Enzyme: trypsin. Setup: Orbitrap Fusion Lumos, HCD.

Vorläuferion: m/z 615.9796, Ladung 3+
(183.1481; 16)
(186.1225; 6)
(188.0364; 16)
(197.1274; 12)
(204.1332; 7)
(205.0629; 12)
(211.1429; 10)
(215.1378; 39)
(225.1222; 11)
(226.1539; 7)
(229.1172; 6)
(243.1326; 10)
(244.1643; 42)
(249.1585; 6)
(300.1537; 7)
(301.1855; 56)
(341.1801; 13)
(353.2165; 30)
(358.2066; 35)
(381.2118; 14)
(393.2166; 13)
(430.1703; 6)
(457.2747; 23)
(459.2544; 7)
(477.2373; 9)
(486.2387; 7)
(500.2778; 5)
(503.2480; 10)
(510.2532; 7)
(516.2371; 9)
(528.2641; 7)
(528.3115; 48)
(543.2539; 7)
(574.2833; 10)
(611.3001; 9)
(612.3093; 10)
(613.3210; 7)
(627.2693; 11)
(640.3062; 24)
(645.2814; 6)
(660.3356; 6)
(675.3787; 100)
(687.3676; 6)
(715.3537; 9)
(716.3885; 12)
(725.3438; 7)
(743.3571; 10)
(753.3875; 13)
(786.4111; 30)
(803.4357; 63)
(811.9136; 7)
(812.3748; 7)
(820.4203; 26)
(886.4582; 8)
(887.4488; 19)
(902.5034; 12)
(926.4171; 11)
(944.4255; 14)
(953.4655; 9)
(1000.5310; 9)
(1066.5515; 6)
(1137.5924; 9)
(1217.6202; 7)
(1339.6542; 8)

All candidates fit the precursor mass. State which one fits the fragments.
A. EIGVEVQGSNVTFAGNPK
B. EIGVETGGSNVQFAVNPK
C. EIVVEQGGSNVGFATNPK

B.

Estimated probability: 0.99
Labelled peaks: a2 (215.1378), b2-H2O (225.1222), y2-H2O (226.1539), internal-VE (229.1172), b2 (243.1326), y2 (244.1643), b3 (300.1537), y3-NH3 (341.1801), y3 (358.2066), b4-H2O (381.2118), y4 (457.2747), b5-H2O (510.2532), b5 (528.2641), y5 (528.3115), b6-H2O (611.3001), y6 (675.3787), y14-H2O^2+ (715.3537), b8-H2O (725.3438), b8 (743.3571), y7-NH3 (786.4111), y7 (803.4357), b9-H2O (812.3748), y8 (902.5034), b10-H2O (926.4171), b10 (944.4255), y12 (1217.6202)